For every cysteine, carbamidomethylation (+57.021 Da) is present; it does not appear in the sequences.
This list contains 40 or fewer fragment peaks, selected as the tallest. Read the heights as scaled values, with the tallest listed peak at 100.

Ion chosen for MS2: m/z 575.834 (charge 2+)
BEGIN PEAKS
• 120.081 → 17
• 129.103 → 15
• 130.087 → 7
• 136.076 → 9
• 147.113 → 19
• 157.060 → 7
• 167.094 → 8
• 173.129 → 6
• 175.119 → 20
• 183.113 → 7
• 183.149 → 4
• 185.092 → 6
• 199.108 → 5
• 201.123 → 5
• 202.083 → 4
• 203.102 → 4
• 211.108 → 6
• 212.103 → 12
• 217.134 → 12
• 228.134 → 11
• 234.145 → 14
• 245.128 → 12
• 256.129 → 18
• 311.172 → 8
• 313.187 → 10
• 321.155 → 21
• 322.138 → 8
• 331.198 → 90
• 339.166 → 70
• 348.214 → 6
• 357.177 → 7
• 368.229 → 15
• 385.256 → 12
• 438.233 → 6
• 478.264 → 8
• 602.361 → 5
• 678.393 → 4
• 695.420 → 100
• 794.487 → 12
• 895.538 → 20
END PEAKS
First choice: [+27.9949]-QVTVPNVPIR - 0.90
Mods: formylation on the N-terminus | Formula: C51H87N15O15 | Calculated mass: 1149.6506 Da | Intensity explained: 55% | Observed mass: 1149.653 Da
Ion assignments: b1 = 157.06, int. VT-28 = 173.13, y1 = 175.12, int. VT-18 = 183.11, int. VT = 201.12, int. PN = 212.10, a2 = 228.13, b2 = 256.13, int. VPN = 311.17, b3-18 = 339.17, y6^2 = 348.21, b3 = 357.18, y3-17 = 368.23, y3 = 385.26, b4-18 = 438.23, y6-17 = 678.39, y6 = 695.42, y7 = 794.49, y8 = 895.54

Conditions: Proteolysis: trypsin. Fragmentation was carried out by HCD, with Q Exactive HF as the instrument.